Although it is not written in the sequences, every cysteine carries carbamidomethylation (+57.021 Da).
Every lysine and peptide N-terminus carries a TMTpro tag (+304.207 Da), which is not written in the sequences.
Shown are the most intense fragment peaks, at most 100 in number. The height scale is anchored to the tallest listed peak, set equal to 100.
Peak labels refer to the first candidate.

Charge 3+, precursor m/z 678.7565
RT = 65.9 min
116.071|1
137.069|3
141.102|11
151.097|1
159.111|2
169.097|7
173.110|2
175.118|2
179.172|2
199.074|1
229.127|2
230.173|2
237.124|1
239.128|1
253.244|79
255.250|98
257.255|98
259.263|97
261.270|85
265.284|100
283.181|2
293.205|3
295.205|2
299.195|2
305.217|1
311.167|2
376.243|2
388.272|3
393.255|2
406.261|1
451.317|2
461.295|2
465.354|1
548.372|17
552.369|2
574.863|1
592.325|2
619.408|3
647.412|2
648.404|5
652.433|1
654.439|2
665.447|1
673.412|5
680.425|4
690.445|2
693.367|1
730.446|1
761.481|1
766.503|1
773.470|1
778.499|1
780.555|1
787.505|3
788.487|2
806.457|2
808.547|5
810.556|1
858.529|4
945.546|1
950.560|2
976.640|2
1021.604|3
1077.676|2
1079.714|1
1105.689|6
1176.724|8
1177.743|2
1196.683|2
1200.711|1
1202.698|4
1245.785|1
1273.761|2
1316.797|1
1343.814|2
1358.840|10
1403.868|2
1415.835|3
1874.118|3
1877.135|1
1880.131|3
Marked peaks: y1 (451.317), y2 (548.372), y3 (619.408), y4 (690.445), y5 (761.481), y6 (858.529), b2 (808.547), b4 (976.640), b5 (1105.689), b6 (1176.724), b7 (1273.761), b9 (1415.835), y4-NH3 (673.412), a2 (780.555)
Best match: AKPAEAPAAAPK
Estimated confidence: strong
Formula: C74[13C]21H159N17[15N]6O24; Intensity explained: 8%; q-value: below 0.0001; Precursor neutral mass: 2033.248 Da

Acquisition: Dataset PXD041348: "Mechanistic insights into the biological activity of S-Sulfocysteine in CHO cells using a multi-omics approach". The sample comes from Cricetulus griseus. Conditions of this sample: run type: fraction series; strain: CHO-K1 GS; material: cells; extract: tryptic peptides, high pH reversed-phase fraction; fraction: fraction 3. Enzymatic digestion was performed using trypsin. Spectrometer: timsTOF Pro.